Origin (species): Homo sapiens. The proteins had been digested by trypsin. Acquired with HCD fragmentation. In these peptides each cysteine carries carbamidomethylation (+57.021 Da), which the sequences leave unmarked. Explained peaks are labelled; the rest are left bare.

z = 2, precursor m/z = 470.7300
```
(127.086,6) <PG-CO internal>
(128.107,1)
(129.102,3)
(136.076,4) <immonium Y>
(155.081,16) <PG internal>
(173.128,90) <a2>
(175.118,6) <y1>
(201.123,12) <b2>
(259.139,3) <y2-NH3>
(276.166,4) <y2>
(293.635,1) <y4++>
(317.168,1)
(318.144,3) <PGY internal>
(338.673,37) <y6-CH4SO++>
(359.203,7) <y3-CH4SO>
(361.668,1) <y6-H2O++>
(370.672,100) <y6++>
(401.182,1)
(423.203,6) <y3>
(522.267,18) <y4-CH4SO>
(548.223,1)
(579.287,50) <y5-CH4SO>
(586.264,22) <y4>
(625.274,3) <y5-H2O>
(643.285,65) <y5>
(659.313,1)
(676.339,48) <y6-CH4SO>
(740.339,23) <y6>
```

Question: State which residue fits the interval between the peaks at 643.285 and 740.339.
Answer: gap=97.054; residue=proline (P); residue mass=97.053

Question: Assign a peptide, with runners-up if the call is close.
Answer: SLPGYM(+15.99)TR
Estimated confidence: 0.99
Alternative assignments: none found

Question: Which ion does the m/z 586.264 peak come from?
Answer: m/z 586.264 is due to y4, that is, the last 4 residues (YMTR), charge 1+.

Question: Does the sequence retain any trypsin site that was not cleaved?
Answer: No missed cleavages.

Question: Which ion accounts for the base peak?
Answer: m/z 370.672 is assigned as y6++, that is, the last 6 residues (PGYMTR), charge 2+.

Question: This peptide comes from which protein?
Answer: Isocitrate dehydrogenase [NAD] subunit beta, mitochondrial (IDH3B, O43837), residues 147 to 154.